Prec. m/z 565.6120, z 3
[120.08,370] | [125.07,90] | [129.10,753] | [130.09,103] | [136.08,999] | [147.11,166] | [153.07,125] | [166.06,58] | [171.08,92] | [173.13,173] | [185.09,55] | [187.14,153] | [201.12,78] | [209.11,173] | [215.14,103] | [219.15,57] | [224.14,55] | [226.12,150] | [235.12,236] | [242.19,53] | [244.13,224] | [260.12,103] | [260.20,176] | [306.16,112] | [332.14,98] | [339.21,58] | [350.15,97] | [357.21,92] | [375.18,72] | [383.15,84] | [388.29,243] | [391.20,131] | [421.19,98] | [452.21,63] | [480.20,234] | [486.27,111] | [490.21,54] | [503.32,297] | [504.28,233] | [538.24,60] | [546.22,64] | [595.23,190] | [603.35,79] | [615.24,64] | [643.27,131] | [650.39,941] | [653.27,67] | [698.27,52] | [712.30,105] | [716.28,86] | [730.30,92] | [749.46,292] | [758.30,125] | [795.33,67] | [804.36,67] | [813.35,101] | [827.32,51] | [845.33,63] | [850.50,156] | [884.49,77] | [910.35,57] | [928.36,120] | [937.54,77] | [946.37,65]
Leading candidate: DPHAC[+71.0371]YSTVFDKLK, very high, 99%
Elemental formula: C76H115N19O23S; Cleavages seen: 11 of 13; Source protein: Albumin (ALB, P02769); Location: 388-401; Cleavage: one end was not made by the enzyme
Fragment assignments: 120.08 is F immonium, 129.10 is y1-H2O+, 130.09 is y1-NH3+, 136.08 is Y immonium, 147.11 is y1+, 173.13 is internal TV-CO, 185.09 is a2+, 201.12 is internal TV, 209.11 is internal HA, 235.12 is internal PH, 242.19 is y2-H2O+, 244.13 is internal DK, 260.20 is y2+, 306.16 is internal PHA, 332.14 is b3-H2O+, 350.15 is b3+, 357.21 is internal DKL, 383.15 is internal HAC[+71.0371], 388.29 is y3+, 391.20 is internal FDK, 421.19 is b4+, 480.20 is internal PHAC[+71.0371], 503.32 is y4+, 546.22 is internal HAC[+71.0371]Y, 595.23 is b5+, 643.27 is internal PHAC[+71.0371]Y, 650.39 is y5+, 730.30 is a6+, 749.46 is y6+, 758.30 is b6+, 827.32 is b7-H2O+, 845.33 is b7+, 850.50 is y7+, 928.36 is b8-H2O+, 937.54 is y8+, 946.37 is b8+

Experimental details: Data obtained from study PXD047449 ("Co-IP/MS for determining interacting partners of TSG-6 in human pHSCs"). The sample was prepared from Homo sapiens. The peptides result from digestion with trypsin. Instrument used: Orbitrap Fusion. Fragmentation used: HCD.